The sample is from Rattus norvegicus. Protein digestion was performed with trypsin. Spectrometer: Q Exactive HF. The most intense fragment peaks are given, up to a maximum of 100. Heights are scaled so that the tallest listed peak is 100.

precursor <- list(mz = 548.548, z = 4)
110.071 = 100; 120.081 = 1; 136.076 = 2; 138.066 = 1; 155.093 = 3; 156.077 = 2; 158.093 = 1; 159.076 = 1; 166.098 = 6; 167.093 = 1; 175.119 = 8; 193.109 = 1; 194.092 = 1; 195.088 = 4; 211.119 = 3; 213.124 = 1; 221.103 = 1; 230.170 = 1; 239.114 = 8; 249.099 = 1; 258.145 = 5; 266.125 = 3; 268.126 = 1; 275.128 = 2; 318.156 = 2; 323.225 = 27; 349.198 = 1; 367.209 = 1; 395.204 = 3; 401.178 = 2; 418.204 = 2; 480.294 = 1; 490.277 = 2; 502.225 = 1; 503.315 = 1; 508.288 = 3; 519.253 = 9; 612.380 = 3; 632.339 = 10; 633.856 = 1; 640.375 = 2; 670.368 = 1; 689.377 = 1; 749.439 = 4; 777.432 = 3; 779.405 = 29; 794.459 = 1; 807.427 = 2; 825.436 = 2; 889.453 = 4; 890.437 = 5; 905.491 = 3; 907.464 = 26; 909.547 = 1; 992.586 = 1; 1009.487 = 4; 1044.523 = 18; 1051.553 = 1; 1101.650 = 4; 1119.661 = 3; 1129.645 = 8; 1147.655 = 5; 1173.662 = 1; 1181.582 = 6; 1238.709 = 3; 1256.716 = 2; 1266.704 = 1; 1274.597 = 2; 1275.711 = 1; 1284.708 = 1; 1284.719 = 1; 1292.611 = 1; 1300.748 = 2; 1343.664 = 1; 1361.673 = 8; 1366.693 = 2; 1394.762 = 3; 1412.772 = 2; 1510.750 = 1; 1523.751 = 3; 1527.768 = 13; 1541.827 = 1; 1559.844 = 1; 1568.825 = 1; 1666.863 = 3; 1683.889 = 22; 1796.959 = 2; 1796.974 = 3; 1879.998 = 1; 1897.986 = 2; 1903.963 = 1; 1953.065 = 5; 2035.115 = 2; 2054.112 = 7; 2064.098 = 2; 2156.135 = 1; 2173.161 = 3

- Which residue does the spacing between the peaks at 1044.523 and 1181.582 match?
  Gap: 137.059 | Match: histidine (H) | Residue mass: 137.059

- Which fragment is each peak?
  y1	175.119
y3	418.204
y4	519.253
y5	632.339
y6	779.405
y7	907.464
y8	1044.523
y9	1181.582
b6	909.547
b8	1147.655
b9	1284.708
b10	1412.772
b11	1559.844
y1-NH3	158.093
y3-NH3	401.178
y4-NH3	502.225
y7-H2O	889.453
y7-NH3	890.437
y11-H2O	1361.673
b7-H2O	992.586
b8-H2O	1129.645
b9-H2O	1266.704
b9-H2O(2+)	633.856
b10-H2O	1394.762
b11-H2O	1541.827
a8	1119.661
a9	1256.716
int(TG)	159.076
int(TH-CO)	211.119
int(TH-H2O)	221.103
int(TH)	239.114
int(TGV)	258.145
int(HQ)	266.125
int(HH)	275.128
imm. H	110.071
imm. F	120.081

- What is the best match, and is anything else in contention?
  (tmtpro)-HTGVIPTHHQFITNER
Match confidence: near certain

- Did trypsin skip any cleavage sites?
  Missed cleavages: none.

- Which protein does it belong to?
  Sorbin and SH3 domain containing 1 (Sorbs1, A0ABK0LDC1), residues 1079 to 1094.

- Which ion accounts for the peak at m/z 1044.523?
  The ion at m/z 1044.523 is y8, corresponding to the last 8 residues (HQFITNER), charge 1+.